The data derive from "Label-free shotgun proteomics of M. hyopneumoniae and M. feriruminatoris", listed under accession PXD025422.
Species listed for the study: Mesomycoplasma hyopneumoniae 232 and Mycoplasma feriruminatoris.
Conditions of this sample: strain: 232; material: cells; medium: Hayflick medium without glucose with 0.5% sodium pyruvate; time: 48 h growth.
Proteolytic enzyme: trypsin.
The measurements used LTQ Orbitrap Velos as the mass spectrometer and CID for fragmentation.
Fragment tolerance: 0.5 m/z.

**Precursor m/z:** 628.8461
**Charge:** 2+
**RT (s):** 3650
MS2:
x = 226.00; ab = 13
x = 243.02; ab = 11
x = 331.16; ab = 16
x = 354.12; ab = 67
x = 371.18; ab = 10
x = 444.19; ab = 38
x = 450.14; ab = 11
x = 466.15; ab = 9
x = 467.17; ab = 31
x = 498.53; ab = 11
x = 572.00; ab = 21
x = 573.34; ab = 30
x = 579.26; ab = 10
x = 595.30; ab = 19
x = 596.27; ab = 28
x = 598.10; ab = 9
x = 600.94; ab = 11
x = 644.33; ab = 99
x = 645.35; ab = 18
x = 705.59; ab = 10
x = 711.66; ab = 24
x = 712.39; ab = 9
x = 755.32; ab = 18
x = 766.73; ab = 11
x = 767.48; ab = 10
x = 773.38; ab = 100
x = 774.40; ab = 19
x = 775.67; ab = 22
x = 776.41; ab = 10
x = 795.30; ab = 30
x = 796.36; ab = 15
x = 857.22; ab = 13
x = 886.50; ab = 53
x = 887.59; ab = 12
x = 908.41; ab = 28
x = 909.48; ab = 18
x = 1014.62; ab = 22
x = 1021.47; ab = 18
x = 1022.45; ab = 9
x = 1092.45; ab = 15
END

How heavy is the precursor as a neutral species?
1255.678 Da, the result of (m/z minus 1.00728) times 2.

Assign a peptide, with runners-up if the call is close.
QNQLEAEIIAK
How sure: confident, 99%
Next best: none close

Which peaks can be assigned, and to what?
331.16: y3+, 444.19: y4+, 573.34: y5+, 644.33: y6+, 773.38: y7+, 886.50: y8+, 1014.62: y9+, 243.02: b2+, 371.18: b3+, 226.00: b2-NH3+, 354.12: b3-NH3+, 466.15: b4-H2O+, 467.17: b4-NH3+, 595.30: b5-H2O+, 596.27: b5-NH3+, 795.30: b7-H2O+, 908.41: b8-H2O+, 1021.47: b9-H2O+, 1092.45: b10-H2O+, 645.35: y6+ M+1, 774.40: y7+ M+1, 796.36: b7-H2O+ M+1, 887.59: y8+ M+1, 909.48: b8-H2O+ M+1

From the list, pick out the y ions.
y3, y4, y5, y6, y7, y8 and y9.